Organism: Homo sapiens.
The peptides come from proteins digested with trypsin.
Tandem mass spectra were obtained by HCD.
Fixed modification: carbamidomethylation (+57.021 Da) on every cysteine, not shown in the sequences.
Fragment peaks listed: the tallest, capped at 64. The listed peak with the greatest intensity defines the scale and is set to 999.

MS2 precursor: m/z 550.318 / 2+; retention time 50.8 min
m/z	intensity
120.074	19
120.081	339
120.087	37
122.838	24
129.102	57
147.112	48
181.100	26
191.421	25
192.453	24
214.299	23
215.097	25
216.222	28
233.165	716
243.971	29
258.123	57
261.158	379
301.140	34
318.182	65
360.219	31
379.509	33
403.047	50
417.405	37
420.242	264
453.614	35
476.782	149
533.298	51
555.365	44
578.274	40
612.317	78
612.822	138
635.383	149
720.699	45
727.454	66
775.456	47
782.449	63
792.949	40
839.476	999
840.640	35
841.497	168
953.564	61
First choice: FLGFFKVNK
Match probability: 0.99
Modified residues: none; Chemical formula: C56H82N12O11; Calculated monoisotopic mass: 1098.6226 Da; Cleavages seen: 8 of 8; From protein: Protein cordon-bleu (COBL, O75128); Species: Homo sapiens; Measured neutral mass: 1098.621 Da; Residues the ladder does not order: none
Fragment matches:
ion	m/z
b7	839.48
a2	233.17
b2	261.16
immonium F	120.08
b7(2+)	420.24
y8(2+)	476.78
y5	635.38
b5	612.32
b3	318.18
y6	782.45
y1-H2O	129.10
y1	147.11
y3	360.22